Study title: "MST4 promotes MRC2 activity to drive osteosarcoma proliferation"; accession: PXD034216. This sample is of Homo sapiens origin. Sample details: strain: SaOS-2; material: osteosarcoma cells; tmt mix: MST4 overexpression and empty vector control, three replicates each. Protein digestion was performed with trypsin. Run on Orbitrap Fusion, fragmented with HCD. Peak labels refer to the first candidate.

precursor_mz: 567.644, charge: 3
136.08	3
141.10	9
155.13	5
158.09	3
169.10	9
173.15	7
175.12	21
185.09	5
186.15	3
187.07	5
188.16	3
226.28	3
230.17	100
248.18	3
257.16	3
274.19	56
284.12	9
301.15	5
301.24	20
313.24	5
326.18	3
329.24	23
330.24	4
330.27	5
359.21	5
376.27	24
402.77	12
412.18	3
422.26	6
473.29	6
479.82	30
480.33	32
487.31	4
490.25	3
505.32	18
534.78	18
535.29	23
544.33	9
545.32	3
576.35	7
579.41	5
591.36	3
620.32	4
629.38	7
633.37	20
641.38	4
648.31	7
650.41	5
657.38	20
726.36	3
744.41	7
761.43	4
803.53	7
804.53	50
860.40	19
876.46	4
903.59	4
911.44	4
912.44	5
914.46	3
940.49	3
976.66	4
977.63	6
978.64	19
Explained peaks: 376.27: y1 +K[+229.1629], 505.32: y2 +E, 576.35: y3 +A, 633.37: y4 +G, 761.43: y5 +Q, 876.46: y6 +D, 185.09: b2 +[+42.0106]-AA, 657.38: b4 +DK[+229.1629], 940.49: b7 +PAD, 487.31: y2-H2O, 744.41: y5-NH3, 629.38: a4, 230.17: tag ion
Ranking: {"[+42.0106]-AADK[+229.1629]PADQGAEK[+229.1629]": "99%"}
Chemical formula: C67[13C]8H123N17[15N]2O25 | Calculated monoisotopic mass: 1699.9147 Da | Share of listed intensity explained: 31% | Bonds covered: 8 of 11 | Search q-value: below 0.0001 | From protein: CCR4-NOT transcription complex subunit 10 (CNOT10, Q9H9A5) | Position in protein: 2-13 | Taxon: Homo sapiens | Neutral mass: 1699.910 Da